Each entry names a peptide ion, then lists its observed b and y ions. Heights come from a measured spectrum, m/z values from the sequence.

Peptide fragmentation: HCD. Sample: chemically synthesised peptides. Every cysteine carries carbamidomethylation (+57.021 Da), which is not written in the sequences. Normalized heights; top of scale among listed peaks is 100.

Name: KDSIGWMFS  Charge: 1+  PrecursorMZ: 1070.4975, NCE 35
244.13 100 b2
253.12 15 y2
331.16 35 b3
384.16 10 y3
444.25 39 b4
501.27 26 b5
570.24 2 y4
687.35 62 b6
818.39 51 b7
965.45 21 b8

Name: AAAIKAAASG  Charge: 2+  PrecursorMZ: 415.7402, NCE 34
143.08 100 b2
163.07 71 y2
214.12 40 b3
327.20 8 b4
455.30 36 b5
504.28 37 y6
526.33 36 b6
597.37 16 b7
617.36 9 y7
668.41 14 b8
688.40 24 y8

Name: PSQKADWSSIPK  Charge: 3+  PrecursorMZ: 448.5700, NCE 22
147.11 13 y1
185.09 8 b2
244.17 51 y2
256.64 5 b5++
266.16 2 y5++
313.15 3 b3
314.16 36 b6++
357.25 3 y3
359.20 3 y6++
407.20 6 b7++
416.71 2 y7++
441.25 5 b4
450.71 8 b8++
494.23 15 b9++
512.28 4 b5
516.28 10 y9++
531.31 20 y5
550.77 18 b10++
580.31 21 y10++
599.30 3 b11++
623.82 100 y11++
627.31 6 b6
717.39 15 y6
832.42 5 y7
903.46 4 y8
987.45 6 b9
1100.54 3 b10

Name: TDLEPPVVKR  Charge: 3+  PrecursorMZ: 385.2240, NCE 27
175.12 4 y1
201.64 1 y3++
217.08 13 b2
251.18 1 y4++
299.71 12 y5++
303.21 3 y2
330.17 2 b3
348.23 100 y6++
402.28 7 y3
412.75 2 y7++
459.21 1 b4
469.30 2 y8++
501.35 4 y4
526.81 3 y9++
556.26 1 b5
598.40 21 y5
653.31 1 b6
695.46 30 y6
824.50 2 y7

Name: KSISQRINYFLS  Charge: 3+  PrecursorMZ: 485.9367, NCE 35
106.05 94 y1
216.13 5 b2
219.13 24 y2
329.22 3 b3
350.71 3 b6++
407.25 3 b7++
416.25 1 b4
464.27 64 b8++
545.80 100 b9++
564.30 1 y9++
619.34 41 b10++
675.88 5 b11++
700.41 3 b6
813.49 2 b7
927.54 6 b8
1090.60 6 b9
1237.67 3 b10

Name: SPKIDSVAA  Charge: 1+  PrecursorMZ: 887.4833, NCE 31
313.19 89 b3
426.27 68 b4
541.30 50 b5
628.33 21 b6
727.40 100 b7

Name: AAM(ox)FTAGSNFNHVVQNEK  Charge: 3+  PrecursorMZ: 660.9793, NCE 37
143.08 55 b2
147.11 48 y1
276.16 26 y2
290.12 75 b3
390.20 64 y3
427.23 23 y7++
518.26 38 y4
614.81 5 y10++
617.33 100 y5
658.32 16 y11++
686.83 50 y12++
716.39 58 y6
722.35 56 y13++
772.88 32 y14++
846.41 14 y15++
853.45 43 y7
967.50 37 y8
1114.56 6 y9
1228.61 5 y10
1315.64 5 y11
1372.66 5 y12
1443.70 6 y13

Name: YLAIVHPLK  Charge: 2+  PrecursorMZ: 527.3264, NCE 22
147.11 2 y1
260.20 1 y2
277.15 46 b2
348.19 20 b3
353.73 1 y6++
357.25 10 y3
389.25 14 y7++
445.79 10 y8++
454.27 1 b8++
461.28 5 b4
494.31 9 y4
560.34 3 b5
593.38 21 y5
697.40 6 b6
706.46 20 y6
777.50 100 y7
794.46 1 b7
890.58 6 y8
907.54 2 b8

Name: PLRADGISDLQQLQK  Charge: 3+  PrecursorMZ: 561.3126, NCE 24
147.11 34 y1
211.14 3 b2
275.17 17 y2
277.16 7 b5++
305.67 10 b6++
322.69 6 y5++
362.21 24 b7++
367.25 2 b3
379.23 18 y6++
388.26 18 y3
405.73 30 b8++
436.75 6 y7++
463.24 100 b9++
480.26 29 y8++
516.31 35 y4
519.78 19 b10++
553.31 7 b5
583.81 19 b11++
610.33 41 b6
644.37 68 y5
647.84 29 b12++
704.38 19 b13++
723.41 62 b7
736.40 7 y13++
757.46 27 y6
768.41 18 b14++
792.94 4 y14++
810.45 11 b8
872.48 30 y7
925.47 37 b9
959.52 42 y8
1038.56 9 b10
1166.62 3 b11

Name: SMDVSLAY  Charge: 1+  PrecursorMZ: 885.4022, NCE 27
182.08 5 y1
219.08 11 b2
253.12 41 y2
334.11 100 b3
366.20 5 y3
433.18 26 b4
453.23 9 y4
520.21 31 b5
633.29 18 b6
704.33 18 b7

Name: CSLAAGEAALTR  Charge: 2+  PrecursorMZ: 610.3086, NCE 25
175.12 4 y1
248.07 36 b2
276.17 7 y2
361.15 59 b3
389.25 7 y3
394.72 1 y8++
430.24 1 y9++
432.19 40 b4
460.29 10 y4
486.78 5 y10++
503.23 17 b5
530.29 1 y11++
531.32 18 y5
560.25 2 b6
660.37 11 y6
689.29 4 b7
717.39 100 y7
760.33 2 b8
788.43 97 y8
831.37 2 b9
859.46 81 y9
944.45 2 b10
972.55 31 y10
1045.50 1 b11
1059.58 5 y11

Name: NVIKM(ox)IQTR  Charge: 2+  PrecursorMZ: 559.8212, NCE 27
175.12 12 y1
214.12 89 b2
276.17 7 y2
327.20 32 b3
396.72 27 y6++
404.23 12 y3
453.27 100 y7++
455.30 3 b4
502.80 18 y8++
517.31 19 y4
602.33 4 b5
664.34 55 y5
715.42 2 b6
792.44 85 y6
843.48 1 b7
905.52 78 y7

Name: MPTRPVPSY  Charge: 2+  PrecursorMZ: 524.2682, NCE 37
182.08 27 y1
243.63 3 b4++
269.11 20 y2
292.15 2 b5++
330.15 3 b3
341.69 5 b6++
366.17 42 y3
390.22 1 b7++
458.75 3 y8++
465.23 1 y4
486.25 16 b4
562.29 2 y5
583.30 8 b5
682.37 64 b6
718.39 8 y6
819.44 34 y7
866.46 11 b8
916.49 100 y8

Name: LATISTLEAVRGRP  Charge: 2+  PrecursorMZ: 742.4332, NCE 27
116.07 7 y1
185.13 7 b2
286.18 17 b3
329.19 13 y3
399.26 4 b4
499.79 5 y9++
599.85 8 y11++
650.37 11 y12++
655.40 18 y6
684.90 100 b13++
685.89 7 y13++
829.47 4 b8
1085.61 6 y10
1155.67 9 b11